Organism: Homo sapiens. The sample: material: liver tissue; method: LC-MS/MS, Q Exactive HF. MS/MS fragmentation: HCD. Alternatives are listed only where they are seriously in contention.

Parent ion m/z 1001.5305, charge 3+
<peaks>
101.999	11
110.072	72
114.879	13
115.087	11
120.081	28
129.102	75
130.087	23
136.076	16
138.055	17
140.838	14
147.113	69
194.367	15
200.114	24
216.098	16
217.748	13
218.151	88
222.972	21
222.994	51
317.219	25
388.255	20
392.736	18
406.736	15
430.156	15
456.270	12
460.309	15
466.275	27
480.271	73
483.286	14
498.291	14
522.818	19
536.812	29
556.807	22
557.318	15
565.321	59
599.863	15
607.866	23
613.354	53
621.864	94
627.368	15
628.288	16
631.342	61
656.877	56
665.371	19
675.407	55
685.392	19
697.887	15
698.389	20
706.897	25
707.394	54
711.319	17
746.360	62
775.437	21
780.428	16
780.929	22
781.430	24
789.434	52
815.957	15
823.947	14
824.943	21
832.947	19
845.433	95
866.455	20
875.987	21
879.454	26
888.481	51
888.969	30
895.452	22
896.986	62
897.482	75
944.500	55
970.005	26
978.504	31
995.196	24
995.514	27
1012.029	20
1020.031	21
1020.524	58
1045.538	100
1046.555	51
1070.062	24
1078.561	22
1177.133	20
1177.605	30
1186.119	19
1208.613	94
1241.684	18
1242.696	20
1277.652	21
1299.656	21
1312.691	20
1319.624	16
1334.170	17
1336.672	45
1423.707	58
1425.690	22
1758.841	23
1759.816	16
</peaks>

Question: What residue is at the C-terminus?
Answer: K (lysine).

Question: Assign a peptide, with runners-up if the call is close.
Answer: RGKPIHHFLGTSTFSQYTVVDENAVAK
Est. probability: 0.90

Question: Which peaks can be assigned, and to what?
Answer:
1045.538 y10
845.433 y8
1208.613 y11
218.151 y2
129.102 y1-H2O
110.072 Imm-H
147.113 y1
746.360 y7
631.342 y6
1423.707 y13
944.500 y9
1336.672 y12
888.969 b16-H2O^2
1177.605 b21-H2O^2
120.081 Imm-F
995.514 prec-H2O^3
317.219 y3
781.430 b14-H2O^2
130.087 y1-NH3
1758.841 y16
1299.656 b23-NH3^2
824.943 b15-H2O^2
388.255 y4
136.076 Imm-Y
1319.624 y12-NH3
430.156 int(DENA)

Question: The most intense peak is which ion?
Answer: m/z 1045.538 represents y10, namely the last 10 residues (TVVDENAVAK), charge 1+.